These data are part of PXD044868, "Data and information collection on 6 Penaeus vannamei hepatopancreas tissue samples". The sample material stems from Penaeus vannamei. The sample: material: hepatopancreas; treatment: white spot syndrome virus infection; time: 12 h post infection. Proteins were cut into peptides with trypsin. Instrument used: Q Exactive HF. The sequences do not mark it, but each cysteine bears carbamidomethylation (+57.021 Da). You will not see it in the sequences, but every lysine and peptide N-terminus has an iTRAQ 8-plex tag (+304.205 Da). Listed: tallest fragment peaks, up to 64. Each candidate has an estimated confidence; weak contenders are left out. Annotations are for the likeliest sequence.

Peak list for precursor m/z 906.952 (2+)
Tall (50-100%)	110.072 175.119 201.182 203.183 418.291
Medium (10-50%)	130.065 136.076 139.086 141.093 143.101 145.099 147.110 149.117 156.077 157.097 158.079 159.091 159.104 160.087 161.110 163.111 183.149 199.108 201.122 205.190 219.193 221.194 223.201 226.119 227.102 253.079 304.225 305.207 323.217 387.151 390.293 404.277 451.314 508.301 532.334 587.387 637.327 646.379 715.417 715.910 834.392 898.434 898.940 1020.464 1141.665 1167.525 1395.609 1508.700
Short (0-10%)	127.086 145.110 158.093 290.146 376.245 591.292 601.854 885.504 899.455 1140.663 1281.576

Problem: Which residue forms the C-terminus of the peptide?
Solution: That is arginine (R).

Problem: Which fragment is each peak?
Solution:
m/z 175.12: y1 +R
m/z 290.15: y2 +D
m/z 591.29: y5 +GMI
m/z 834.39: y7 +GW
m/z 1020.46: y9 +GE
m/z 1167.53: y10 +F
m/z 1281.58: y11 +N
m/z 1395.61: y12 +N
m/z 532.33: b2 +LN
m/z 646.38: b3 +N
m/z 158.09: y1-NH3
m/z 898.43: p-NH3^2+
m/z 159.09: immonium W
m/z 898.94: p-NH3^2+ isotope

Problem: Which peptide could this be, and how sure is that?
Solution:
1. LNNFGEGWGMIDR 99%

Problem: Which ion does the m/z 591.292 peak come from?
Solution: It is y5 at m/z 591.292: the last 5 residues (GMIDR), charge 1+.

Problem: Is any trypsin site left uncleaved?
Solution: No.

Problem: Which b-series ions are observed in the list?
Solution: b2 and b3.